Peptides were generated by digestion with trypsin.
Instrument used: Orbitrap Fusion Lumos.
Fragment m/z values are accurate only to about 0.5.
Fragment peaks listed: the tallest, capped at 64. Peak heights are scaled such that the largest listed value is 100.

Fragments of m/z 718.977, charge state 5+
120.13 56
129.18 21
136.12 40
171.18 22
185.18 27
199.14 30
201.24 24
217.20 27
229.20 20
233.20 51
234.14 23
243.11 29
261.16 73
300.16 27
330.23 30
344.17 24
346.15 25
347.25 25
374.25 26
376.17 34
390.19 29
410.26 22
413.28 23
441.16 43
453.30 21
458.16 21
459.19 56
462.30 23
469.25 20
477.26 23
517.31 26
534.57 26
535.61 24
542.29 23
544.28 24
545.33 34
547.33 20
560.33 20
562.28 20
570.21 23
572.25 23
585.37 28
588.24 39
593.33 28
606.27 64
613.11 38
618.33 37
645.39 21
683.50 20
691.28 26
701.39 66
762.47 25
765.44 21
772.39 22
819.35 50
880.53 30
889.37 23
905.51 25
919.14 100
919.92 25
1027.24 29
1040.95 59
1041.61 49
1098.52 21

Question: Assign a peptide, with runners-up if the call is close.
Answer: KVDDHTVQFVLTRPEAPFLADLAM(ox)DFASILSK
Confidence in the match: near certain

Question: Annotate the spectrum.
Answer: 120.13 is imm. F | 347.25 is y3 | 441.16 is b4-NH3 or y8²⁺ | 458.16 is b4 | 462.30 is b8²⁺ | 547.33 is y5 | 585.37 is b10²⁺ | 606.27 is y11²⁺ | 613.11 is b16³⁺ | 618.33 is y6 | 765.44 is y7 | 819.35 is b14²⁺ | 880.53 is y8 | 905.51 is b8-H2O | 919.14 is b16²⁺ | 1040.95 is b18²⁺ | 1098.52 is y10

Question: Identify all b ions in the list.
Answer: b4, b8, b10, b14, b16 and b18.

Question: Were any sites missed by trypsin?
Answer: 1, C-terminal to K1.

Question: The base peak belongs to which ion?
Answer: You are looking at b16²⁺ at m/z 919.14, which corresponds to the first 16 residues (KVDDHTVQFVLTRPEA), charge 2+.

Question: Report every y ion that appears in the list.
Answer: y3, y5, y6, y7, y8, y10 and y11.